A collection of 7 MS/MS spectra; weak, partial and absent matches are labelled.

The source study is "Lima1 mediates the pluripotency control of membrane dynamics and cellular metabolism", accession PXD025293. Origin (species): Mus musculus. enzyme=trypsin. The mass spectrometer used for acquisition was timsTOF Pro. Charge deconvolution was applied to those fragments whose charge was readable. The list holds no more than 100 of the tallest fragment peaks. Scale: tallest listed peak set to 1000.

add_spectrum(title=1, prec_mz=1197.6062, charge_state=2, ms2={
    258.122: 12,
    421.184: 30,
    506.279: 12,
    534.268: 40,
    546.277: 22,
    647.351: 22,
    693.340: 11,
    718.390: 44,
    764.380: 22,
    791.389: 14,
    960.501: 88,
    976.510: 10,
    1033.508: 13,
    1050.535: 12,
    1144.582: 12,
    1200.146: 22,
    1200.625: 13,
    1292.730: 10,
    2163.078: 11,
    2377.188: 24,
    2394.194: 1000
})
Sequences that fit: {"AWYLIAWENSSIPVAFSHFR": "99%"}
Mass error: +0.9 ppm
Intensity explained: 90%
Annotated peaks: 2394.194: prec, 960.501: y8, 718.390: b6, 534.268: b4, 421.184: b3, 647.351: b5, 546.277: y4, 764.380: y6, 1033.508: b8, 258.122: b2, 693.340: y5

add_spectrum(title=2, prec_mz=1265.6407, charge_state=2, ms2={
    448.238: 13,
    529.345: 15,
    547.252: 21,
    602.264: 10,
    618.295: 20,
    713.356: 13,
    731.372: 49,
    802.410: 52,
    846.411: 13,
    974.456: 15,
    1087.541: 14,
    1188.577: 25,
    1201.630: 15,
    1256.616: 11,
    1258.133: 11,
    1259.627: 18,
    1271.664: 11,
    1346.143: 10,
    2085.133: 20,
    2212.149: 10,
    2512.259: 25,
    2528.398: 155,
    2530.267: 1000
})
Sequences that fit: {"ATM[Oxidation]NLALAGDILAAGQDAQC[Carbamidomethyl]QLLR": "90%"}
Mass error: -0.4 ppm
Intensity explained: 82%
Annotated peaks: 2530.267: prec, 802.410: b8, 731.372: b7, 1188.577: y10, 547.252: b5, 618.295: b6, 1259.627: y11, 529.345: y4, 974.456: b10, 1087.541: b11, 713.356: b7-H2O, 1271.664: b13, 1256.616: prec-H2O 2+

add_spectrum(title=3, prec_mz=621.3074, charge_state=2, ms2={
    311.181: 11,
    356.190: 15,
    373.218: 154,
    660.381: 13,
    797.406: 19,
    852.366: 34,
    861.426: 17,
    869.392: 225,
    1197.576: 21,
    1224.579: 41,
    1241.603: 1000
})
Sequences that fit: {"RYFTWDPTR": "60%", "something unlisted": "40%"}
Annotated peaks: 1241.603: prec, 869.392: b6, 373.218: y3, 852.366: b6-NH3, 356.190: y3-NH3

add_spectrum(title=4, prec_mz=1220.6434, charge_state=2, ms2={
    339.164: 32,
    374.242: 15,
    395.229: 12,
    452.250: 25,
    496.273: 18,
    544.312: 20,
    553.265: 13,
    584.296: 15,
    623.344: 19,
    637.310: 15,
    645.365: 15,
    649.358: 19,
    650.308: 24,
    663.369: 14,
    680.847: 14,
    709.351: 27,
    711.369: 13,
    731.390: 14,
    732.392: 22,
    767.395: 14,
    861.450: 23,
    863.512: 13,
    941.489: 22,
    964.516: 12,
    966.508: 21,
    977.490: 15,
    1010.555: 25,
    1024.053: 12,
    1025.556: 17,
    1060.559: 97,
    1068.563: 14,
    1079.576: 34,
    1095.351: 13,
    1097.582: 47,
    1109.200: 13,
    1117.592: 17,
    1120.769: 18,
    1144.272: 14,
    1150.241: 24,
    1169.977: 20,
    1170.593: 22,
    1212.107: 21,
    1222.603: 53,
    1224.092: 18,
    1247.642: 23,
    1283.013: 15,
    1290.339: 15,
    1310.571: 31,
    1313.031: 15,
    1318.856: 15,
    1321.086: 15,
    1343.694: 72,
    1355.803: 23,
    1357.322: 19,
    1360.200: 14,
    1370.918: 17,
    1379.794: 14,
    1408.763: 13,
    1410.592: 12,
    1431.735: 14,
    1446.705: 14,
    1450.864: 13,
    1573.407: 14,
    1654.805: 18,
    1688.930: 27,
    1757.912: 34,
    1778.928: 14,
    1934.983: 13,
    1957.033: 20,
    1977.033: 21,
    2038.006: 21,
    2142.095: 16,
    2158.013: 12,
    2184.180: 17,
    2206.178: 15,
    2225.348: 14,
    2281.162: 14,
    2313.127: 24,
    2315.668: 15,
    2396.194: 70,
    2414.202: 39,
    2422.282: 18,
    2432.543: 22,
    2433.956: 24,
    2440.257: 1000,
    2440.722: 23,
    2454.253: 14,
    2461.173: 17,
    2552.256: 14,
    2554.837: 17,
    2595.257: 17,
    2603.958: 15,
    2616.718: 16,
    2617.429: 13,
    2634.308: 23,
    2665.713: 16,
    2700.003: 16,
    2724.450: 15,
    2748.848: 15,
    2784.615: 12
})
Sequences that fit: {"LFTVTTSFLSPWPPVVTDASFK": "90%"}
Mass error: -0.1 ppm
Intensity explained: 47%
Annotated peaks: 2440.257: prec, 1060.559: y10, 1343.694: y12, 1097.582: b10, 1079.576: b10-H2O, 452.250: y4, 1010.555: b9, 650.308: y6-H2O, 732.392: b7-H2O, 544.312: b5-H2O, 645.365: b6-H2O, 663.369: b6, 767.395: y7

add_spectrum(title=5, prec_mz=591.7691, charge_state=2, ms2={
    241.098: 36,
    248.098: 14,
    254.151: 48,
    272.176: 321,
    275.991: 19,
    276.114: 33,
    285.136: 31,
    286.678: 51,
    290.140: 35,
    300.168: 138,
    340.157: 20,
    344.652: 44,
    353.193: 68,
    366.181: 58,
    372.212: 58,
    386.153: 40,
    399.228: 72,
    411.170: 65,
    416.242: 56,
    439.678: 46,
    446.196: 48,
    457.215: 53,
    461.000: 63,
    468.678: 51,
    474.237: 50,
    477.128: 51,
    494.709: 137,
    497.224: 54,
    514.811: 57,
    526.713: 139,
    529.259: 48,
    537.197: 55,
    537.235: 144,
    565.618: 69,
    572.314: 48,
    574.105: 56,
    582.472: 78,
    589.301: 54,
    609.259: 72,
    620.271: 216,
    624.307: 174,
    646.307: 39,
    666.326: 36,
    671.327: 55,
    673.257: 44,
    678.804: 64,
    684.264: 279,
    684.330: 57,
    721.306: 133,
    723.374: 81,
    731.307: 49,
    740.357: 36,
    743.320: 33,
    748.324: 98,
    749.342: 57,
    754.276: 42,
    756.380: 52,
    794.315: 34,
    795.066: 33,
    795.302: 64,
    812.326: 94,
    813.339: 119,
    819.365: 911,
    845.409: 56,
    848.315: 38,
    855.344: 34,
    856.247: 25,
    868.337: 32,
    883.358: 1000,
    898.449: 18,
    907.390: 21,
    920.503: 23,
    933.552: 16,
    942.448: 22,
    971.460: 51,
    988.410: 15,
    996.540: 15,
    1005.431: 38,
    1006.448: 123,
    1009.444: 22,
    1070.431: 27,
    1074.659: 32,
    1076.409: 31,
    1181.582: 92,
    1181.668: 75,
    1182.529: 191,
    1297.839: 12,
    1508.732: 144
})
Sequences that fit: {"LWAQM[Oxidation]QM[Oxidation]DK": "98%"}
Mass error: +2.3 ppm
Intensity explained: 50%
Annotated peaks: 883.358: y7, 819.365: y7-CH4SO, 272.176: a2, 684.264: y5, 620.271: y5-CH4SO, 1182.529: prec, 537.235: y4, 526.713: y8-NH3 2+, 300.168: b2, 748.324: y6-CH4SO, 812.326: y6, 353.193: b3-H2O, 795.302: y6-NH3, 646.307: b5, 794.315: y6-H2O

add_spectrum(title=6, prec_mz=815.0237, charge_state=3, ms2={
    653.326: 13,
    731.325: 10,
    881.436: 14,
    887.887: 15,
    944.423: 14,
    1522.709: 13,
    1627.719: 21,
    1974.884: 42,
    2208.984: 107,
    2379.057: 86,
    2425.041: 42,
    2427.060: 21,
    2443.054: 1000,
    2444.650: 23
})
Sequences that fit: {"M[Oxidation]SPHSLTC[Carbamidomethyl]VTSSC[Carbamidomethyl]WDRPYSR": "60%", "something unlisted": "40%"}
Annotated peaks: 2443.054: prec, 2208.984: y18, 1974.884: y16, 887.887: y14 2+, 944.423: y15 2+

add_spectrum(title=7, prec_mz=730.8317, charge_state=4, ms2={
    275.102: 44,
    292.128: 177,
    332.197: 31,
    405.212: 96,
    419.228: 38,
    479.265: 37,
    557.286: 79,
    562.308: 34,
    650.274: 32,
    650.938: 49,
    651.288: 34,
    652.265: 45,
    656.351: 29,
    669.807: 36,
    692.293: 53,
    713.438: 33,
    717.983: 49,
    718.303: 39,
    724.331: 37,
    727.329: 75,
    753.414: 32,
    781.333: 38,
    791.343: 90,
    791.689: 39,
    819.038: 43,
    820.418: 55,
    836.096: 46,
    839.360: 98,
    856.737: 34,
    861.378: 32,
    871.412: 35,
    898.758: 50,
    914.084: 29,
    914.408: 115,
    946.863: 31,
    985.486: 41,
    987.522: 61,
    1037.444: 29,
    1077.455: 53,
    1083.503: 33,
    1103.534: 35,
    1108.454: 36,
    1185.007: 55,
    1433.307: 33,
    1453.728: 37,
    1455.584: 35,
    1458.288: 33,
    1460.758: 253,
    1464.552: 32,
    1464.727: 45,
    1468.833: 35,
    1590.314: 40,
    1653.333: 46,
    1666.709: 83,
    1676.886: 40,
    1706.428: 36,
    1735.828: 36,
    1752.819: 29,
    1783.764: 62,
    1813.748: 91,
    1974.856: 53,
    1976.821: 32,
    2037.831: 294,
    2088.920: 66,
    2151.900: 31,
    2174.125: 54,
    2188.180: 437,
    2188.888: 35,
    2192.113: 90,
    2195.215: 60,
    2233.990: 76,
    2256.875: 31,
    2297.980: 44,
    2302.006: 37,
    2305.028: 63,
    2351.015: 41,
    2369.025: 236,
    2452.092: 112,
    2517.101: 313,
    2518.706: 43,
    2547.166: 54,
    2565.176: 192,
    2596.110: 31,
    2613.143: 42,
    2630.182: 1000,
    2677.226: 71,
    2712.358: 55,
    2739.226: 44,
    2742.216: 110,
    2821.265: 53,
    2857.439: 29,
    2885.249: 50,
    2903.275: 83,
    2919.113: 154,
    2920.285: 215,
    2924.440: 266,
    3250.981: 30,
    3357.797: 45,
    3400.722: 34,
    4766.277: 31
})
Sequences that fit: {"YQLFAFISHM[Oxidation]GTSTM[Oxidation]C[Carbamidomethyl]GHYVC[Carbamidomethyl]HIK": "90%"}
Mass error: +0.4 ppm
Intensity explained: 28%
Annotated peaks: 2037.831: y17, 2369.025: y20, 2920.285: prec, 2565.176: y22-CH4SO, 292.128: b2, 2452.092: y21-CH4SO, 839.360: y21 3+, 405.212: b3, 1813.748: y15, 1666.709: y14, 557.286: y4, 2233.990: y19-CH4SO, 2305.028: y20-CH4SO, 1185.007: y20 2+, 650.938: y16 3+, 652.265: y10-NH3 2+, 275.102: b2-NH3, 2297.980: y19, 2739.226: y23-H2O, 2351.015: y20-H2O, 656.351: y5